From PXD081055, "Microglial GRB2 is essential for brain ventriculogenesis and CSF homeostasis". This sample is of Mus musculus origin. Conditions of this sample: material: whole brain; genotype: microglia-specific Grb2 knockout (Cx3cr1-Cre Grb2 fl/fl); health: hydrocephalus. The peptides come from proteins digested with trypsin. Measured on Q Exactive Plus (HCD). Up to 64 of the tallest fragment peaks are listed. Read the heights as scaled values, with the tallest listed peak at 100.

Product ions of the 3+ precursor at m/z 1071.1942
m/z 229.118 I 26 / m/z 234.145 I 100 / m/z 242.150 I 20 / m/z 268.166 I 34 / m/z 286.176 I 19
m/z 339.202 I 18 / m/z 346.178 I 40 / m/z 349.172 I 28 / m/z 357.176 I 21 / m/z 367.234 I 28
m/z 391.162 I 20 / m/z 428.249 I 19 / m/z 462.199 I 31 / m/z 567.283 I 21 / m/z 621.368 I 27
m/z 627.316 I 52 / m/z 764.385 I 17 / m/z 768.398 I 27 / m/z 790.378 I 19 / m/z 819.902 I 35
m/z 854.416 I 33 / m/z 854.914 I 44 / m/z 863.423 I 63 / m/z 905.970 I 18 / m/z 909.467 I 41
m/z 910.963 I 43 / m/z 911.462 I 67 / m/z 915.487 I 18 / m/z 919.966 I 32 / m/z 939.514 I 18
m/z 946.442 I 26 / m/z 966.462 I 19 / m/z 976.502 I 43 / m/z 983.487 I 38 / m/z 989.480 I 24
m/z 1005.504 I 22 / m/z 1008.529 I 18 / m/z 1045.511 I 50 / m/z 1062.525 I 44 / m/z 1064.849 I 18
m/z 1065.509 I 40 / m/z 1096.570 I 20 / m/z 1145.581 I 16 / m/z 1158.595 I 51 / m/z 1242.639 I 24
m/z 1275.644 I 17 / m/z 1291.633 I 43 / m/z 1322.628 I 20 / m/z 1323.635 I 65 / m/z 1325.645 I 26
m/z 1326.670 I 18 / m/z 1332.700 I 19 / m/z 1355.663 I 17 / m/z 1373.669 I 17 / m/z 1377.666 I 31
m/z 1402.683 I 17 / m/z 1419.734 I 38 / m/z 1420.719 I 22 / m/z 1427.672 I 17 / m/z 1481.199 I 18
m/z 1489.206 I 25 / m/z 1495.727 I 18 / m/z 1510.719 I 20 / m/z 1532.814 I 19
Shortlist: {"DIQNTQCLLNVEHLSASCPHVTLQFADSK": "90%"}
Modifications: none; Formula: C137H219N39O46S2; Explained intensity: 23%; Bonds covered: 10 of 28; Species: Mus musculus; Neutral mass: 3210.561 Da; Residues the ladder does not order: D1-I2, N4-V11, E12-S15, A16-P19, T22-Q24, F25-A26, S28-K29
Fragment annotation: 234.145 = y2; 349.172 = y3; 567.283 = y5; 909.467 = y8; 1008.529 = y9; 1145.581 = y10; 229.118 = b2; 357.176 = b3; 1242.639 = b11; 854.914 = b15²⁺; 1481.199 = b27-NH3²⁺; 1065.509 = precursor-NH3³⁺; 462.199 = internal-QFAD